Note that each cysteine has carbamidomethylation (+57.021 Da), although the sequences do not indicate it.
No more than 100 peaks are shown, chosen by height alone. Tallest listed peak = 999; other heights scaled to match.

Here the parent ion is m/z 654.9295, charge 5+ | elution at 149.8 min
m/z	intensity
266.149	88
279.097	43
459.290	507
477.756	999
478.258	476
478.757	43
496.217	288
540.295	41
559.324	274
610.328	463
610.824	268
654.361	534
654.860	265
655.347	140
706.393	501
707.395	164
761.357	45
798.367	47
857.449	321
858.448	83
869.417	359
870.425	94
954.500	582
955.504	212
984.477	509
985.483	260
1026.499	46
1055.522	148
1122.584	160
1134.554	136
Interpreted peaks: 477.756 -> y8^2; 954.500 -> y8; 984.477 -> b8; 459.290 -> y4; 706.393 -> b6; 478.258 -> y8^2 iso1; 610.328 -> y11^2; 857.449 -> y7; 496.217 -> int. PPWD; 559.324 -> b5; 610.824 -> y11^2 iso1; 985.483 -> b8 iso1; 955.504 -> y8 iso1; 707.395 -> b6 iso1; 1122.584 -> y10; 1055.522 -> b9; 266.149 -> b3-17; 858.448 -> y7 iso1; 798.367 -> b14-17^2; 1026.499 -> b18^2; 279.097 -> int. YD; 478.757 -> y8^2 iso2
Sequence: KGPYLFYDAQASDRPVNEPPAPPWDPSKK 90%
Monoisotopic mass: 3269.6146 Da
Matched intensity: 80%
Protein's organism: Pseudomonas putida
Order taken from the database: K1-L5, Y7-D8, Q10-E18, P20-A21, P23-D25, P26-K29

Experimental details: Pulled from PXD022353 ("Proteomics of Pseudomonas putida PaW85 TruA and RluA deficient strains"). This one is from Pseudomonas putida KT2440. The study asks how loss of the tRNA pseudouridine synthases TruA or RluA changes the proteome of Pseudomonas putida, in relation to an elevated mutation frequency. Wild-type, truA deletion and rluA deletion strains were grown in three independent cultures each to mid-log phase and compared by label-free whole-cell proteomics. Sample conditions: strain: PaW85 (KT2440 isogenic); material: whole cells; genotype: wild type; medium: M9 glucose + casamino acids; time: mid-log phase. Proteolytic enzyme: trypsin. MS/MS acquired on LTQ Orbitrap XL.